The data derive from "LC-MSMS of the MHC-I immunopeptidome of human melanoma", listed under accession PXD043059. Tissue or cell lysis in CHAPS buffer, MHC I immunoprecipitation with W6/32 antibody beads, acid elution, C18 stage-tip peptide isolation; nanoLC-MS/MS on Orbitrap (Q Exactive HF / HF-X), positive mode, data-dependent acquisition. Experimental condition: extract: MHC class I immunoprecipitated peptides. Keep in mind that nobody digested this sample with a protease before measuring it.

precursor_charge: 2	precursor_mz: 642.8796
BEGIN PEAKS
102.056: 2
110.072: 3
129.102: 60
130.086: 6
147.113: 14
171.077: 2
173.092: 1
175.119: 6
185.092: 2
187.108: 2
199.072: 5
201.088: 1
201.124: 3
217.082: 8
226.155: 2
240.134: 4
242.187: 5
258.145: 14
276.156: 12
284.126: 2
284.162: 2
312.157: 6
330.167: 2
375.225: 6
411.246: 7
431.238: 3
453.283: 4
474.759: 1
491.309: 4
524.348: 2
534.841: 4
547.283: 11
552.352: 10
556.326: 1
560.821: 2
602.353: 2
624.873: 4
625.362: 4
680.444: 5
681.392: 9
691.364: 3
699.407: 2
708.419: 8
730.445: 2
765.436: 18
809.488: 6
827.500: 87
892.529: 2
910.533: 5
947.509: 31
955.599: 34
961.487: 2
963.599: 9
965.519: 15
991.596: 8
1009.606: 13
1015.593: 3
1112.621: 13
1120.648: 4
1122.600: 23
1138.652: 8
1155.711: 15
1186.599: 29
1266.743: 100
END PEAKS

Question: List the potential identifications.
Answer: ESIKPKNIVEK
ID confidence: 99%
Runners-up: none found

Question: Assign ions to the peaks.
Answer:
y1 147.11
y2 276.16
y3 375.23
y5 602.35
y6 730.45
y7 827.50
y8 955.60
y9^2+ 534.84
y10 1155.71
b2 217.08
b3 330.17
b8 910.53
b9 1009.61
b10 1138.65
y1-H2O 129.10
y1-NH3 130.09
y2-H2O 258.15
y7-H2O 809.49
b2-H2O 199.07
b3-H2O 312.16
b8-H2O 892.53
b9-H2O 991.60
b10-H2O 1120.65
b10-H2O^2+ 560.82
a1 102.06
int(PKNI) 453.28
int(PKNIV) 552.35
int(PKNIVE) 681.39

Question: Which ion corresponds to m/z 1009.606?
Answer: m/z 1009.606 represents b9, namely the first 9 residues (ESIKPKNIV), charge 1+.

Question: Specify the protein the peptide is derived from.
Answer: Eukaryotic translation initiation factor 3 subunit K (EIF3K, Q9UBQ5), residues 194 to 204.